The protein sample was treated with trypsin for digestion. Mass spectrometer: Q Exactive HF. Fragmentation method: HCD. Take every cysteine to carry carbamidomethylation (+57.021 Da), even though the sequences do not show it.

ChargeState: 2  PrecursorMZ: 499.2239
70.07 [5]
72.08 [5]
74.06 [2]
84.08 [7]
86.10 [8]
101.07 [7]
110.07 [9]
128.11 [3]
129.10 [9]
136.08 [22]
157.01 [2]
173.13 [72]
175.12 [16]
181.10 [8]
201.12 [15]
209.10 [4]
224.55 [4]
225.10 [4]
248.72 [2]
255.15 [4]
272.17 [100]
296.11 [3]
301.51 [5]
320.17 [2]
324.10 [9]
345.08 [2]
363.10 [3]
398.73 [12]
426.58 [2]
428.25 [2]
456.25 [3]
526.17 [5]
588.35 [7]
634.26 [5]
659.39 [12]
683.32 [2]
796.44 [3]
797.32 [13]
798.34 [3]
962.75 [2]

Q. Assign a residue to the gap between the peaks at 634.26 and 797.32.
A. Subtraction gives 163.06, which matches the residue mass of tyrosine (Y) (163.06).

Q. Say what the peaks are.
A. y1+ (175.12), y2+ (272.17), y5+ (634.26), y6+ (797.32), b2+ (201.12), y2-NH3+ (255.15), a1+ (74.06), a2+ (173.13), int. YC-CO (296.11), int. YC (324.10), int. CSD-H2O (345.08), int. CSD (363.10), immonium P (70.07), immonium V (72.08), immonium Y (136.08)

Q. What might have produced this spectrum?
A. TVYCSDPR
How sure: 95%

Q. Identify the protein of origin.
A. Metalloprotease (OGH68_11465, A0ABY6I7U1), residues 64 to 71.

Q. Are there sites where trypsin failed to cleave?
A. Missed sites: 0.